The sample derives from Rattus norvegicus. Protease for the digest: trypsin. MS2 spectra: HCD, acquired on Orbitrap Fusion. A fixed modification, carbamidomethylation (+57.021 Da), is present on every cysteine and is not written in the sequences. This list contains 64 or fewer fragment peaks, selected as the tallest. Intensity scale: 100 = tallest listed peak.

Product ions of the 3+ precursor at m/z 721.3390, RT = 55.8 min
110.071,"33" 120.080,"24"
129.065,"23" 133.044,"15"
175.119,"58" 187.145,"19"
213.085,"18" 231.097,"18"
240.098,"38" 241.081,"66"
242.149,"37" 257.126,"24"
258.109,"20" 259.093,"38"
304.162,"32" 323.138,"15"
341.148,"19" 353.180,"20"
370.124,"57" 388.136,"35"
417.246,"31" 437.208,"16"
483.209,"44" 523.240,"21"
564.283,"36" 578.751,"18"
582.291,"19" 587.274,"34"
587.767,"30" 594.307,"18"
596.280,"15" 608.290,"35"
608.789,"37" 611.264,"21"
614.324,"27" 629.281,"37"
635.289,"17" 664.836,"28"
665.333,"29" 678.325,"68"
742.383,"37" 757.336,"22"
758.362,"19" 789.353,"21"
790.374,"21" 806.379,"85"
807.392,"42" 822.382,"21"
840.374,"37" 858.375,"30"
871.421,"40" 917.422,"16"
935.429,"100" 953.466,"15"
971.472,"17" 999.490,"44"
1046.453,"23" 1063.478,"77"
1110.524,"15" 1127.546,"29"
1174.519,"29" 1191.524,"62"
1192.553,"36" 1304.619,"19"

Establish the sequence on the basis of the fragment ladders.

The precursor at m/z 721.3390 with charge 3+ has a neutral mass of 2160.995 Da.

Reading from the C-terminal end, the y series starts at water plus a proton (19.018):
y1 175.119: +156.101 = R
y2 304.162: +129.043 = E
y3 417.246: +113.084 = L/I
y4 564.283: +147.037 = M(+15.99)
y5 678.325: +114.042 = N
y6 806.379: +128.054 = Q
y7 935.429: +129.050 = E
y8 1063.478: +128.049 = Q
y9 1191.524: +128.046 = Q
y10 1304.619: +113.095 = L/I
The gap from the last y ion to the whole peptide (MH+) is 857.38, which corresponds to a gap of unknown composition

b ions: N-terminus first, starting mass one proton (1.007):
b2 259.093: +258.086 = tentatively E + E
b3 388.136: +129.043 = E
b5 629.281: +241.145 = a gap that fits L/I + Q (order open)
b6 757.336: +128.055 = Q
b7 858.375: +101.039 = T
b8 971.472: +113.097 = L/I

The steps fix <gap 258.086>E<gap 241.145>QTLQQEQNM[+15.9949]LER, where a mass stands for residues that they leave open. L stands for leucine or isoleucine, which have the same mass.

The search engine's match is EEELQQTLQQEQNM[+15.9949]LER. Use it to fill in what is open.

EE weighs 258.085, for the gap of 258.086.
LQ weighs 241.143, for the gap of 241.145.
The whole peptide comes to 2160.996 Da, against 2160.995 measured.

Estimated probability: 0.99
Fragment annotation: y7 (935.429) | y6 (806.379) | y8 (1063.478) | y5 (678.325) | b2-18 (241.081) | y9 (1191.524) | y1 (175.119) | b3-18 (370.124) | b4-18 (483.209) | y8-64 (999.490) | b2 (259.093) | internal-QE-18 (240.098) | b7-18 (840.374) | y6-64 (742.383) | b5 (629.281) | internal-LQ (242.149) | y4 (564.283) | b3 (388.136) | y9-18^2 (587.274) | y2 (304.162) | y3 (417.246) | b7 (858.375) | y9-17^2 (587.767) | y9-64 (1127.546) | y9-17 (1174.519) | y5-64 (614.324) | internal-QQ (257.126) | y8-17 (1046.453) | b6 (757.336) | y8-18^2 (523.240) | b5-18 (611.264) | y13-18^2 (822.382) | y6-17 (789.353) | internal-QE (258.109) | y12-18^2 (758.362) | y10 (1304.619) | a2 (231.097) | b8 (971.472) | y7-18 (917.422) | y9^2 (596.280) | b8-18 (953.466)